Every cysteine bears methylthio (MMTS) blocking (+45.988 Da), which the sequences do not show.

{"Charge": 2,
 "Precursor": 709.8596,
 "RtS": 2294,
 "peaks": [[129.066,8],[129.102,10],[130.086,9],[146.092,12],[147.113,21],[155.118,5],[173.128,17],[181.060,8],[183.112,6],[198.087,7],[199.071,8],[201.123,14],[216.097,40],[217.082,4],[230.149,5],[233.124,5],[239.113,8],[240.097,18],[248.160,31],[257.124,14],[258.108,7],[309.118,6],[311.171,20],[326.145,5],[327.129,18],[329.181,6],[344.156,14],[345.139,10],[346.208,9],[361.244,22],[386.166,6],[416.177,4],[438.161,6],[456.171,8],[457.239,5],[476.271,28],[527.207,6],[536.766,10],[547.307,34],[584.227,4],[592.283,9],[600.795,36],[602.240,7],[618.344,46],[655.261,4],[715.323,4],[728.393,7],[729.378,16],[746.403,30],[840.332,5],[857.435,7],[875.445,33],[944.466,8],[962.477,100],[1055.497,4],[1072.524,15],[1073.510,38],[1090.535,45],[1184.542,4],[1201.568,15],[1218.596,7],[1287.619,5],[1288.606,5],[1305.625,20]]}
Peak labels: y9 962.48; y6 618.34; y10 1090.54; SQ internal 216.10; y10-NH3 1073.51; y11-H2O^2 600.80; y5 547.31; y8 875.45; y2 248.16; y7 746.40; y4 476.27; y3 361.24; y1 147.11; y12 1305.63; b3-H2O 311.17; QSE-H2O internal 327.13; EQ-H2O internal 240.10; a2 173.13; y7-NH3 729.38; y11-NH3 1201.57; y10-H2O 1072.52; QQ internal 257.12; b2 201.12; SQQ internal 344.16; y10-H2O^2 536.77; QSE internal 345.14; y1-H2O 129.10; y1-NH3 130.09; SE-H2O internal 199.07; y9-H2O 944.47; EQ internal 258.11; SQ-H2O internal 198.09; y8-H2O 857.44; y11 1218.60; y7-H2O 728.39; b2-H2O 183.11; QAAD internal 386.17; b3 329.18; SQQ-H2O internal 326.15; b4 457.24; y2-H2O 230.15; y12-NH3 1288.61; y12-H2O 1287.62; SE internal 217.08; SEQA internal 416.18
Peptide: ISQQSEQAADLTK [high]
Modified residues: none; Calculated mass: 1417.7049 Da; Error: -0.2 ppm; Backbone bonds with an ion: 12 of 12; Peptide ends: one end was not made by the enzyme; Order taken from the database: none

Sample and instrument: Sample species: Marchantia polymorpha. Peptides were produced with trypsin as the protease. Precursors were fragmented using HCD; instrument: Orbitrap Exploris 480.